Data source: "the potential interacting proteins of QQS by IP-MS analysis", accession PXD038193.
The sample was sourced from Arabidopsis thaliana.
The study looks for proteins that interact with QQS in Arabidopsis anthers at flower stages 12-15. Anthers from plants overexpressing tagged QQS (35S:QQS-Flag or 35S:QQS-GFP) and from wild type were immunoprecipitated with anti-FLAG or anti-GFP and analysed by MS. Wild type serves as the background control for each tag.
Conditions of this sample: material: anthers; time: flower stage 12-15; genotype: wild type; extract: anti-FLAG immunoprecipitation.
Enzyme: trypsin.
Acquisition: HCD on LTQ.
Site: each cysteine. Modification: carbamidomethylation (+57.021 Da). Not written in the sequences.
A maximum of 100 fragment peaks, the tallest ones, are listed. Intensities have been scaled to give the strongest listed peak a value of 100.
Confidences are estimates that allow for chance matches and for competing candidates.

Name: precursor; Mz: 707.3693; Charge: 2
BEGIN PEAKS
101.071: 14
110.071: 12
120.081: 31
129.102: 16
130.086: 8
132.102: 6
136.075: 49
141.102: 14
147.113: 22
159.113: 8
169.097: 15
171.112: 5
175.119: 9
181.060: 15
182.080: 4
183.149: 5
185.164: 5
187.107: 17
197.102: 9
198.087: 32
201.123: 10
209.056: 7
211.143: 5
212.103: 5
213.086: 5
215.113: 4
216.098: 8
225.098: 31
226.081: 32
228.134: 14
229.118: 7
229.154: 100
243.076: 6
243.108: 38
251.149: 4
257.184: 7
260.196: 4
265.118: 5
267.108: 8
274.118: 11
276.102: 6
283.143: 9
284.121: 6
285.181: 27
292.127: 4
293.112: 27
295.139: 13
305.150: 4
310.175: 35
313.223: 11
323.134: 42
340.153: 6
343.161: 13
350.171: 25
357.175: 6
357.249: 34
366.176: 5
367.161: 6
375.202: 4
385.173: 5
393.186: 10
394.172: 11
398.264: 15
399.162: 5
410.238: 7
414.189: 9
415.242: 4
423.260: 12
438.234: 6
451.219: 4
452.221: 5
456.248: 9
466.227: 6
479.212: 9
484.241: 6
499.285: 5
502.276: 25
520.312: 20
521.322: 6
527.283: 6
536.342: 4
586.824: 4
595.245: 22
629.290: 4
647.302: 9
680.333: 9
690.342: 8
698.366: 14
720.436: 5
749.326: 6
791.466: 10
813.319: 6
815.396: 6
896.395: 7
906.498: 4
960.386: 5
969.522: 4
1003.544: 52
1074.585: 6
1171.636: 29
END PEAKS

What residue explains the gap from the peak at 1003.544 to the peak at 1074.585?
With a residue mass of 71.037, alanine (A) matches the gap of 71.041.

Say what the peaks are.
m/z 147.113: y1 +K
m/z 260.196: y2 +L
m/z 357.249: y3 +P
m/z 520.312: y4 +Y
m/z 720.436: y6 +TV
m/z 791.466: y7 +A
m/z 906.498: y8 +D
m/z 1003.544: y9 +P
m/z 502.276: y9++
m/z 1074.585: y10 +A
m/z 1171.636: y11 +P
m/z 243.108: b2 +QN
m/z 129.102: y1-H2O
m/z 130.086: y1-NH3
m/z 225.098: b2-H2O
m/z 226.081: b2-NH3
m/z 323.134: b3-NH3
m/z 393.186: b4-H2O
m/z 394.172: b4-NH3
m/z 101.071: a1
m/z 215.113: a2
m/z 698.366: parent-H2O++
m/z 385.173: int. PDAT
m/z 484.241: int. PDATV
m/z 647.302: int. PDATVY
m/z 136.075: Imm-Y

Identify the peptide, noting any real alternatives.
QNPAPDATVYPLK - secure, 99%

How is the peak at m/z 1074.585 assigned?
For m/z 1074.585, the assignment is y10: the last 10 residues (APDATVYPLK), charge 1+.

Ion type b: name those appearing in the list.
b2.

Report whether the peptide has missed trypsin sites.
There are none.